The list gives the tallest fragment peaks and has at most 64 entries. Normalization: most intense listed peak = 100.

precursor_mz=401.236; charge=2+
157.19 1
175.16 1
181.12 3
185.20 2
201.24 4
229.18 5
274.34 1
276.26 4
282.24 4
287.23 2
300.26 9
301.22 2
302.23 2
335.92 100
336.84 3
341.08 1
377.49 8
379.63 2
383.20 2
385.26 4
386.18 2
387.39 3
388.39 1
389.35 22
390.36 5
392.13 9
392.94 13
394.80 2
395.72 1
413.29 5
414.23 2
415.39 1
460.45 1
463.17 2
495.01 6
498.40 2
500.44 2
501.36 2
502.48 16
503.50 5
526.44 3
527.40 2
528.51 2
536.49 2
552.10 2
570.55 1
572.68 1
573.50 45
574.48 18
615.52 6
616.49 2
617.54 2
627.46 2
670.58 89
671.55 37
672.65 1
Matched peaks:
y2 276.26
y3 389.35
y4 502.48
y5 573.50
y6 670.58
y6++ 335.92
b2 229.18
b3 300.26
b4 413.29
b5 526.44
b3-H2O 282.24
a2 201.24
precursor-H2O++ 392.13
y3 isotope 390.36
b4 isotope 414.23
y4 isotope 503.50
y5 isotope 574.48
y6 isotope 671.55
Proposed peptide: MPALITR, high, 99%
Mods: none; Molecular formula: C35H64N10O9S; Monoisotopic mass: 800.4578 Da; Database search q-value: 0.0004; Order not shown by the fragments: T6-R7

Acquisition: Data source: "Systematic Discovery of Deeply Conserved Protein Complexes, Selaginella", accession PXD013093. Source organism: Selaginella moellendorffii. The sample: run type: fraction series; material: green tissue; extract: native protein extract, size exclusion chromatography; fraction: SEC fraction 26. Proteins were cut into peptides with trypsin. Spectra were acquired on Orbitrap Fusion Lumos. Fragment masses are of low resolution, good to about 0.5 m/z.